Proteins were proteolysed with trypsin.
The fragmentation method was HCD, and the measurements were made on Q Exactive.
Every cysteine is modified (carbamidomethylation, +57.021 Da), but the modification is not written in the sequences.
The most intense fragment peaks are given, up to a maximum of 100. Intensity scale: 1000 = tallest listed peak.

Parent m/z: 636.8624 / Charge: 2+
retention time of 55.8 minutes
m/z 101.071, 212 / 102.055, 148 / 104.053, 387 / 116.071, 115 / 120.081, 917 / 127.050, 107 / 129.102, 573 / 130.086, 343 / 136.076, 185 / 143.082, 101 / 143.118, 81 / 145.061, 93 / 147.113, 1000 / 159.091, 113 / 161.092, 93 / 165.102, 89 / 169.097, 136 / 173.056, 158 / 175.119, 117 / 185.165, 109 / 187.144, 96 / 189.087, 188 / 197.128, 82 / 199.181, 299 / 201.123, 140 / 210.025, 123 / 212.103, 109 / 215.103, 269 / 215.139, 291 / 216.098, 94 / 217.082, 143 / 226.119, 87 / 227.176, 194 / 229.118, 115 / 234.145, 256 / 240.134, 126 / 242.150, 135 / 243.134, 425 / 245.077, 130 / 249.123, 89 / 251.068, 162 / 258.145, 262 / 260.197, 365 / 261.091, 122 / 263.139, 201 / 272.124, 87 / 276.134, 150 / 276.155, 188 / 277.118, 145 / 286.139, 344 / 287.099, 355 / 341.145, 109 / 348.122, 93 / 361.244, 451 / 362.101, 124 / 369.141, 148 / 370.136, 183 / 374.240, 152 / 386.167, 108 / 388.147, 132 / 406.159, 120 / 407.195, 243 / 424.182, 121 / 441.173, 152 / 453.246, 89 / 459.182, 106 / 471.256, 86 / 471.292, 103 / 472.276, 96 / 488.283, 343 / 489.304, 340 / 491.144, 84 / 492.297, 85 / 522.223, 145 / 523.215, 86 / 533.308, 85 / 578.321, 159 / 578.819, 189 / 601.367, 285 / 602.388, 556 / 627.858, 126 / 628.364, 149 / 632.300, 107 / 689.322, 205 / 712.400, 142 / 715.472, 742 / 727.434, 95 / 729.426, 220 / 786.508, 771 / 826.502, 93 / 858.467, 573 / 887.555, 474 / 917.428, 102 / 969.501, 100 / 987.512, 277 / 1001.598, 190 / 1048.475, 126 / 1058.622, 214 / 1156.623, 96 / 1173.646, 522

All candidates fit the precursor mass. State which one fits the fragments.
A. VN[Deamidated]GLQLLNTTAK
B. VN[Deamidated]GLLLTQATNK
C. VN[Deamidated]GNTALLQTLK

C
Counting the matched b and y ions gives 6 for A, 6 for B and 14 for C.

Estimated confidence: very strong
Peak identities:
* 147.113 = y1 +K
* 260.197 = y2 +L
* 361.244 = y3 +T
* 489.304 = y4 +Q
* 602.388 = y5 +L
* 715.472 = y6 +L
* 786.508 = y7 +A
* 887.555 = y8 +T
* 1001.598 = y9 +N
* 1058.622 = y10 +G
* 1173.646 = y11 +N[Deamidated]
* 215.103 = b2 +VN[Deamidated]
* 272.124 = b3 +G
* 386.167 = b4 +N
* 129.102 = y1-18
* 130.086 = y1-17
* 471.292 = y4-18
* 472.276 = y4-17
* 492.297 = y9-18^2
* 1156.623 = y11-17
* 578.321 = y11-18^2
* 578.819 = y11-17^2
* 369.141 = b4-17
* 627.858 = precursor-18^2
* 287.099 = int N[Deamidated]GN
* 388.147 = int N[Deamidated]GNT
* 101.071 = immonium Q
* 628.364 = precursor-18^2 M+1